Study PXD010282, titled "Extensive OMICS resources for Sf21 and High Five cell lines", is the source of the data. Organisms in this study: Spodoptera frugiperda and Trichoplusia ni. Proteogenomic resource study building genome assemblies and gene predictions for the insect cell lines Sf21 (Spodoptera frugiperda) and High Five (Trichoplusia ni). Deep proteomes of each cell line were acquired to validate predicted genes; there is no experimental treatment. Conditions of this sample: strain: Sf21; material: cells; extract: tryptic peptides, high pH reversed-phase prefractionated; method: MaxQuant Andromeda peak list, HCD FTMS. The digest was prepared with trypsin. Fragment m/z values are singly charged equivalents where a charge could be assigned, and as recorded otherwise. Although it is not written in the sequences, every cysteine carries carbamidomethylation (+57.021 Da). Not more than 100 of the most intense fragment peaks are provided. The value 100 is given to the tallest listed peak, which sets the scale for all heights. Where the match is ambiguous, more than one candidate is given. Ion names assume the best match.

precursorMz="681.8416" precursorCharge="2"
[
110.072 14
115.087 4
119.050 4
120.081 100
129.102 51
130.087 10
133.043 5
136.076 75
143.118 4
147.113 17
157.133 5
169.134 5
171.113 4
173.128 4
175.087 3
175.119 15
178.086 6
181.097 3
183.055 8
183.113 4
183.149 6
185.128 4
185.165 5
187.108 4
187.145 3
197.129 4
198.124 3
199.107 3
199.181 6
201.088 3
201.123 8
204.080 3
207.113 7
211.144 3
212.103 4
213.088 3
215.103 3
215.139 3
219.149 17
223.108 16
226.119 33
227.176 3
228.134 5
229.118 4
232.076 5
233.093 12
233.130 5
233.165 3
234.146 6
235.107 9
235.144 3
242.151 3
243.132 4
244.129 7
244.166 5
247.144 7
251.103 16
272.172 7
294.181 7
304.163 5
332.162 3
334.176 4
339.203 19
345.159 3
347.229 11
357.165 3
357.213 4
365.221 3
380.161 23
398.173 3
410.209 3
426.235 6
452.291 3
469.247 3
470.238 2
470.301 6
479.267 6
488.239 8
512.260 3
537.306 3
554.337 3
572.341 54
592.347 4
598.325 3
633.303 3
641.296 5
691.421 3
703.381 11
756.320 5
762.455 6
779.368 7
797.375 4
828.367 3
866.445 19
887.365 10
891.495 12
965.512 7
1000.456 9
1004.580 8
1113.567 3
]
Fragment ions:
mz,ion
120.081,imm F
129.102,y1-18
130.087,y1-17
136.076,imm Y
147.113,y1
173.128,int(LS-28)
183.113,int(LS-18)
198.124,int(PQ-28)
201.123,int(LS)
207.113,int(SF-28)
219.149,int(FV-28)
223.108,a2
226.119,int(PQ)
233.093,b2-18
234.146,y2
235.107,int(SF)
242.151,int(QL)
247.144,int(FV)
251.103,b2
334.176,int(SFV)
339.203,int(PQL)
347.229,y3
380.161,b3-18
398.173,b3
410.209,int(FVY)
426.235,int(PQLS)
572.341,y5
703.381,y6
866.445,y7
965.512,y8
Top hit: YSFVYMPQLSK [99%]
Elemental formula: C65H95N13O17S; Theoretical neutral mass: 1361.6690 Da; Error: -0.2 ppm; Bond coverage: 8 of 10; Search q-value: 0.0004; Residues the ladder does not order: Y1-S2, P7-Q8